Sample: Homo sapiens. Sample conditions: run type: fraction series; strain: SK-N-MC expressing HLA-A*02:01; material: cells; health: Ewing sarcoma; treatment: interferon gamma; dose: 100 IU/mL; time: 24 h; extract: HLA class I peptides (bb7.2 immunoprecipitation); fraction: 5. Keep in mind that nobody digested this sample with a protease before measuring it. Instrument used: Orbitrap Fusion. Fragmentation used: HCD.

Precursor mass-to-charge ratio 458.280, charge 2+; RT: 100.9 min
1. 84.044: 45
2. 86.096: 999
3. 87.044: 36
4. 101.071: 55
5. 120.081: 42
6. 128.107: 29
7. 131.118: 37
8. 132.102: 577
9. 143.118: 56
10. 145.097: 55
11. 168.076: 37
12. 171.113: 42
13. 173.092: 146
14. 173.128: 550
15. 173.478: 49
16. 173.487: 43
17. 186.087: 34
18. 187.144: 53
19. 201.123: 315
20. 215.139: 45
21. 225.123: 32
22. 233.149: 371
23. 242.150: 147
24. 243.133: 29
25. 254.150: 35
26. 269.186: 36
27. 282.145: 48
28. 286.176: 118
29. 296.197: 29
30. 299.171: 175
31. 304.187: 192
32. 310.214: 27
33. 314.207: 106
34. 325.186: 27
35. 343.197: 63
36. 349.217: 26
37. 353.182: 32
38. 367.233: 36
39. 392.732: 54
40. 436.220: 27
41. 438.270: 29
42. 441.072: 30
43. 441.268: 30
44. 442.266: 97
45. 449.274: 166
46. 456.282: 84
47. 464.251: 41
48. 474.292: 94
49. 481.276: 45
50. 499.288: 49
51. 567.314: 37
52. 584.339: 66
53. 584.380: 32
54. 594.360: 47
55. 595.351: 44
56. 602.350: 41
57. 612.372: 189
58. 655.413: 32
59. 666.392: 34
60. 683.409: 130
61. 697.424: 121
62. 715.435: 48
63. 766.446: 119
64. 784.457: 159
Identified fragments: 132.102 y1 +L | 233.149 y2 +T | 304.187 y3 +A | 474.292 y5 +GL | 602.350 y6 +Q | 715.435 y7 +L | 201.123 b2 +SL | 314.207 b3 +L | 442.266 b4 +Q | 499.288 b5 +G | 612.372 b6 +L | 683.409 b7 +A | 784.457 b8 +T | 215.139 y2-H2O | 286.176 y3-H2O | 456.282 y5-H2O | 584.339 y6-H2O | 697.424 y7-H2O | 296.197 b3-H2O | 481.276 b5-H2O | 594.360 b6-H2O | 595.351 b6-NH3 | 766.446 b8-H2O | 173.128 a2 | 584.380 a6 | 655.413 a7 | 449.274 precursor-H2O++ | 143.118 int GL-CO | 145.097 int AT-CO | 171.113 int GL | 173.092 int AT | 186.087 int QG | 242.150 int LQ | 299.171 int LQG | 343.197 int GLAT | 84.044 immonium Q-NH3 | 86.096 immonium L/I | 101.071 immonium Q
Proposed sequence: SLLQGLATL (prob. 99%)
Mods: none; Formula: C41H74N10O13; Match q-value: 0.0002; From protein: Kelch-like protein 26 (KLHL26, Q53HC5); Protein positions: 48-56; Organism: Homo sapiens; Order not shown by the fragments: S1-L2